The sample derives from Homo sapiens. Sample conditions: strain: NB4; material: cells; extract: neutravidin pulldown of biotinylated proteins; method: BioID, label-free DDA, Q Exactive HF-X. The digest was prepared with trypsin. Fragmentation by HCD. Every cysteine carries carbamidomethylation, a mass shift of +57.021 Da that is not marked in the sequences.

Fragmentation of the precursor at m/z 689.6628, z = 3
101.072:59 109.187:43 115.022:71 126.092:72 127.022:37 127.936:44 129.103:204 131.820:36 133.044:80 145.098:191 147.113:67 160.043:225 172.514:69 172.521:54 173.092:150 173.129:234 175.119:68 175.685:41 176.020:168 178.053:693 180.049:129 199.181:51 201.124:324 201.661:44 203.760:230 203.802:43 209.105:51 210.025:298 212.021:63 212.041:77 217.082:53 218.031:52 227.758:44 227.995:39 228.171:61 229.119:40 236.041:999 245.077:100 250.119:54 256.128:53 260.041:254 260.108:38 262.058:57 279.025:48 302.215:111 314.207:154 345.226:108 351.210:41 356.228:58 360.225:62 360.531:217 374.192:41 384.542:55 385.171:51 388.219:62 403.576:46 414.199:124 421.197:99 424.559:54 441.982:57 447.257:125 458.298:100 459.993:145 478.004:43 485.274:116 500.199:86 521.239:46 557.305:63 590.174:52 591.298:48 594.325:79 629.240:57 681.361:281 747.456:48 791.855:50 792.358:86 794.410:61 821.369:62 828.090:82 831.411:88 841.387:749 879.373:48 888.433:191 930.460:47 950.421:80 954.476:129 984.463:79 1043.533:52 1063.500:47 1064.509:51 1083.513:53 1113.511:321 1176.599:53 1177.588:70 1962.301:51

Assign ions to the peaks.
147.11	y1 +K
360.23	y4 +GGV
447.26	y5 +S
594.33	y6 +F
681.36	y7 +S
841.39	y8 +C
421.20	y8²⁺
954.48	y9 +I
1083.51	y10 +E
791.86	y15²⁺
228.17	b2 +VK
356.23	b3 +Q
485.27	b4 +E
984.46	b9
1113.51	b10 +E
129.10	y1-H2O
256.13	int(PGT)
385.17	int(EPGT)
500.20	int(PGTED)
629.24	int(PGTEDE)
101.07	imm(Q)
133.04	imm(C(cam))
792.36	y15²⁺ M+1

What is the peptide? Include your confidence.
VKQEPGTEDEICSFSGGVK, 99%

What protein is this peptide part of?
E3 ubiquitin-protein ligase TRIM33 (TRIM33, Q9UPN9), residues 775 to 793.